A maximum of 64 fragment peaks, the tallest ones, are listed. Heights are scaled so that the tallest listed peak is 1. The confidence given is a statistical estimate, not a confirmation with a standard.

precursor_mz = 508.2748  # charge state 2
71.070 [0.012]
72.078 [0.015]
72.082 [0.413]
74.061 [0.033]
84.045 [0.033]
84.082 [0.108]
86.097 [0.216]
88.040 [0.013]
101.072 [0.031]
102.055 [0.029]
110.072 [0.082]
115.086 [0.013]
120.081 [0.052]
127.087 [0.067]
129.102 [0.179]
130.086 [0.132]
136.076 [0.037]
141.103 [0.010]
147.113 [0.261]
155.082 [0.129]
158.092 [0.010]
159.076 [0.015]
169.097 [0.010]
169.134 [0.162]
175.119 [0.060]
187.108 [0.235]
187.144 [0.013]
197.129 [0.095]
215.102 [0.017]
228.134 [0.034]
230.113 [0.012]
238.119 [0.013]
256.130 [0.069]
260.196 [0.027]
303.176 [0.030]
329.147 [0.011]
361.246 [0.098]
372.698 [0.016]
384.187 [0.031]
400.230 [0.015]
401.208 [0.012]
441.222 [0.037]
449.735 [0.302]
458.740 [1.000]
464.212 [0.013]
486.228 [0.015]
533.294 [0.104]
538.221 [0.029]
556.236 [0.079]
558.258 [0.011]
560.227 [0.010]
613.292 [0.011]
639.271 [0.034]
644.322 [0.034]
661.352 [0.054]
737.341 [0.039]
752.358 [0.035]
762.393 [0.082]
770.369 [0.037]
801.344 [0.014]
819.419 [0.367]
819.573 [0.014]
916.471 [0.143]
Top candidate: VPGTQGDTLK [99%]
PTMs: none
Elemental formula: C43H74N12O16
Precursor error: +0.5 ppm
Explained intensity: 81%
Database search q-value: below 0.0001
Taxon: Myxococcus xanthus
Observed mass: 1014.535 Da
Matched peaks: 72.08: Imm-V | 74.06: Imm-T | 84.05: Imm-Q-NH3 | 84.08: Imm-K-NH3 | 86.10: Imm-L/I | 88.04: Imm-D | 101.07: Imm-Q | 127.09: internal PG-CO | 129.10: y1-H2O | 130.09: y1-NH3 | 147.11: y1 | 155.08: internal PG | 159.08: internal GT | 169.13: a2 | 197.13: b2 | 230.11: internal TQ | 238.12: internal PGT-H2O | 256.13: internal PGT | 260.20: y2 | 361.25: y3 | 372.70: y7-H2O^2 | 384.19: internal PGTQ | 401.21: y8-H2O^2 | 449.74: y9-H2O^2 | 458.74: y9^2 | 533.29: y5 | 556.24: internal PGTQGD | 644.32: y6-NH3 | 661.35: y6 | 762.39: y7 | 819.42: y8 | 916.47: y9

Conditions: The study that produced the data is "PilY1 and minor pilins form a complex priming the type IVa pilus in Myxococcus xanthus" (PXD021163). Source species: Myxococcus xanthus DK 1622. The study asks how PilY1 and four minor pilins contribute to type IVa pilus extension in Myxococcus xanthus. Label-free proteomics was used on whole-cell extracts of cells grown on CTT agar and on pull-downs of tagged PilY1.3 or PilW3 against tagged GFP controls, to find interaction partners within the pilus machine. Sample conditions: strain: DK1622 derivative. Cleavage enzyme: trypsin. The peptides were measured on Q Exactive.